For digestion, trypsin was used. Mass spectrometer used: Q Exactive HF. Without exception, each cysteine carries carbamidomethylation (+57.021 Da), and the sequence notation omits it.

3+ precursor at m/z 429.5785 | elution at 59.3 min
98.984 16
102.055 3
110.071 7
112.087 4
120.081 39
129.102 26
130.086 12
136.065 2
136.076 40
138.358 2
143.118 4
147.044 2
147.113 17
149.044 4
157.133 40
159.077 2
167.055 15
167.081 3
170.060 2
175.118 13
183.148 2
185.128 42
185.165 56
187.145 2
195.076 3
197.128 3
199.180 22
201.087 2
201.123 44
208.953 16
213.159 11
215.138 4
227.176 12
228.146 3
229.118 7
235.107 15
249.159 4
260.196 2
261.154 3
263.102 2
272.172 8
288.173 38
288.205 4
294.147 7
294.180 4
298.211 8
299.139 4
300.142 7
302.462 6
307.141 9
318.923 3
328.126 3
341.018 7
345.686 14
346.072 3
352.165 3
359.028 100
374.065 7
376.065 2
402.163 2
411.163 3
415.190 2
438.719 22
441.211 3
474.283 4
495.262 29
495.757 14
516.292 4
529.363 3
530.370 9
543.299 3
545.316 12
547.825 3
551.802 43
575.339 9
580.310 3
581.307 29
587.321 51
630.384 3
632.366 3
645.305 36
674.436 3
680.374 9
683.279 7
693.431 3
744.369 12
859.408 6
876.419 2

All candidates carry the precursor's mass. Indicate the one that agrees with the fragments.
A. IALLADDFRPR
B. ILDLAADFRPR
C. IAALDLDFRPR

Pick A, IALLADDFRPR. Matches (b and y ions) = 11 for A, 7 for B and 9 for C.

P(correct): 99%
Ion assignments:
- R-NH3 immonium, 112.087
- F immonium, 120.081
- a2, 157.133
- y1, 175.118
- b2, 185.128
- y2, 272.172
- y4++, 288.173
- b3, 298.211
- y5++, 345.686
- y7++, 438.719
- y8++, 495.262
- y9++, 551.802
- y4, 575.339
- y10++, 587.321
- y7-NH3, 859.408